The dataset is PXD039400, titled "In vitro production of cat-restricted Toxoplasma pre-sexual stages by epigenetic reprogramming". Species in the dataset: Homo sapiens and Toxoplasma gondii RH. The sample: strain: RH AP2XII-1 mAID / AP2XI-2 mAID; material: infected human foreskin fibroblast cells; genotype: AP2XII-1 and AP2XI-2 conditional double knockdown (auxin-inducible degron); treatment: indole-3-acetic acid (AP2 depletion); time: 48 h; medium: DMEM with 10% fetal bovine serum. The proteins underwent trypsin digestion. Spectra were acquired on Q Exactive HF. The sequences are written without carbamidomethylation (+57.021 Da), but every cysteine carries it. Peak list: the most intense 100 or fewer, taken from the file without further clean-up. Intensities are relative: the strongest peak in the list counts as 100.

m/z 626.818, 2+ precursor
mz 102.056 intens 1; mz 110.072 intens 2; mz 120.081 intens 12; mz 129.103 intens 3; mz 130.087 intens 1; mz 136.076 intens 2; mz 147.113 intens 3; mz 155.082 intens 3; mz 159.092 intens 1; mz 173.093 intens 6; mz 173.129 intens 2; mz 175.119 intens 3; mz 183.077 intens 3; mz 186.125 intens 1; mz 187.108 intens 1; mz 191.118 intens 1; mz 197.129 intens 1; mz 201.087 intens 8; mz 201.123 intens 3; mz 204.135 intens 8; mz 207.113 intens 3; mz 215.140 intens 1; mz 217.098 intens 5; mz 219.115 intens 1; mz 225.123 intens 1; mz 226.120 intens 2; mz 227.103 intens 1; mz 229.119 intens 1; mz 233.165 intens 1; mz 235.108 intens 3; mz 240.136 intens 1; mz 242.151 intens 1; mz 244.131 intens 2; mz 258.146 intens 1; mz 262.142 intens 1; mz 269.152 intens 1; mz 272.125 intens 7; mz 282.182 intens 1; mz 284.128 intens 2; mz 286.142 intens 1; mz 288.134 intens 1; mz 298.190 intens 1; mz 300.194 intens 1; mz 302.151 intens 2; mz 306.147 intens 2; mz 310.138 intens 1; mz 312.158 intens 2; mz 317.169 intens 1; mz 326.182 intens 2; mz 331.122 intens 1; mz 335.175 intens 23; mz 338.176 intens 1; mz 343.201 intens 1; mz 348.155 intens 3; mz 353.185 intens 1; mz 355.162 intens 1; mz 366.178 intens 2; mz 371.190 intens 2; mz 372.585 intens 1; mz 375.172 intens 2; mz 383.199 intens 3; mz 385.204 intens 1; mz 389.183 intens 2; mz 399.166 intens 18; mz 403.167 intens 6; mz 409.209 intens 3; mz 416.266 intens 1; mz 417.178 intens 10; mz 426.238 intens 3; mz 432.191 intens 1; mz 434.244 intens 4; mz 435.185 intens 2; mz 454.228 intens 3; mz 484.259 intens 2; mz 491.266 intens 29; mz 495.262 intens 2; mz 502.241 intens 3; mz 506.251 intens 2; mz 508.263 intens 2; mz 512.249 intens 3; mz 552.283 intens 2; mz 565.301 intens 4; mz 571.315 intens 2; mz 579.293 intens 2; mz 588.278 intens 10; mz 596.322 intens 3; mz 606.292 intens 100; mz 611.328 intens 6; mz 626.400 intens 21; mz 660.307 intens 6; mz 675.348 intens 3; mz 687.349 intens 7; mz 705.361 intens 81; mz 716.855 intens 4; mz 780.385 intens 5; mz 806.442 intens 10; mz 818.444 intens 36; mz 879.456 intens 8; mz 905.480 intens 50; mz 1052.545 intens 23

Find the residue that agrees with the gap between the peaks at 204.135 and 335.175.
The peaks are 131.040 apart, matching methionine (M) with residue mass 131.040.

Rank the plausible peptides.
EAFSLVN(+0.98)GVMGK, very high

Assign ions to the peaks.
147.113 (y1); 204.135 (y2); 335.175 (y3); 434.244 (y4); 491.266 (y5); 606.292 (y6); 705.361 (y7); 353.185 (y7^2); 818.444 (y8); 905.480 (y9); 1052.545 (y10); 201.087 (b2); 348.155 (b3); 435.185 (b4); 129.103 (y1-18); 130.087 (y1-17); 186.125 (y2-18); 187.108 (y2-17); 183.077 (b2-18); 417.178 (b4-18); 102.056 (a1); 173.093 (a2); 173.129 (int(SL-28)); 191.118 (int(AF-28)); 201.123 (int(SL)); 207.113 (int(FS-28)); 217.098 (int(FS-18)); 219.115 (int(AF)); 235.108 (int(FS)); 272.125 (int(VN(+0.98)G)); 282.182 (int(SLV-18)); 288.134 (int(AFS-18)); 300.194 (int(SLV)); 306.147 (int(AFS)); 371.190 (int(VN(+0.98)GV)); 403.167 (int(N(+0.98)GVM)); 120.081 (immonium F)

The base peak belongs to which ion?
The peak at m/z 606.292 comes from y6, that is, the last 6 residues (NGVMGK), charge 1+.